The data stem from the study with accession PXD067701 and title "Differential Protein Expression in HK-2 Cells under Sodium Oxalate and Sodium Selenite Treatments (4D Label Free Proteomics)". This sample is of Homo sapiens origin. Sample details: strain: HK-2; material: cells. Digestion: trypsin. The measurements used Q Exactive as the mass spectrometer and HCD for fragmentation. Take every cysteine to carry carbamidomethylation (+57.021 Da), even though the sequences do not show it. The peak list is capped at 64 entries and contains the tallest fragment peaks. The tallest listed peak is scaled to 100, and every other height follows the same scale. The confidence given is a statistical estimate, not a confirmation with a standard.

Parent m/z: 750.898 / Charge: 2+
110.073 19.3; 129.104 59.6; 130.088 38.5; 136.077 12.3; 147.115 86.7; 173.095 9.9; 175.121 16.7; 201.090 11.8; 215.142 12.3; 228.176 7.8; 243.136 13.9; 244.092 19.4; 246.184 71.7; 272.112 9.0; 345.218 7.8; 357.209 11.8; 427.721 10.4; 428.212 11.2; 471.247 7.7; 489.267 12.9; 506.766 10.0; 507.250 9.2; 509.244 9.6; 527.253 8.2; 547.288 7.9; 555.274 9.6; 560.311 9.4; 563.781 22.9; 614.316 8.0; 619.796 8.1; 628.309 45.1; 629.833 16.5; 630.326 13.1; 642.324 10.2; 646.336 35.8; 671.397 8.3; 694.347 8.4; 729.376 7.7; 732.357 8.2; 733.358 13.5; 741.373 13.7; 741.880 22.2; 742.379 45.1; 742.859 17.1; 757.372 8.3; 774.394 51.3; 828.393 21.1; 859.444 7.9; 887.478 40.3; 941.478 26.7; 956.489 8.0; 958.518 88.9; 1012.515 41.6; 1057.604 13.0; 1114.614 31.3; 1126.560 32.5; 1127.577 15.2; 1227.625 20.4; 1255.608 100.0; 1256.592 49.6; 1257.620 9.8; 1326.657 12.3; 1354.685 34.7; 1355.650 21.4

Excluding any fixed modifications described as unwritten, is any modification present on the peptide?
None to report.

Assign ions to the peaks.
ion	m/z
y1	147.115
y2	246.184
y4	489.267
y5	560.311
y8	859.444
y11²⁺	629.833
y12²⁺	694.347
b2	243.136
b5	642.324
b7	828.393
b8	941.478
b8²⁺	471.247
b9	1012.515
b9²⁺	506.766
b10	1126.560
b10²⁺	563.781
b11	1255.608
b11²⁺	628.309
b12	1354.685
y1-H2O	129.104
y1-NH3	130.088
y3-H2O	357.209
y10-NH3	1127.577
b10-NH3²⁺	555.274
b11-NH3²⁺	619.796
a2	215.142
prec-H2O²⁺	741.880
prec-NH3²⁺	742.379

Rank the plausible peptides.
LENERGELANEVK (99%)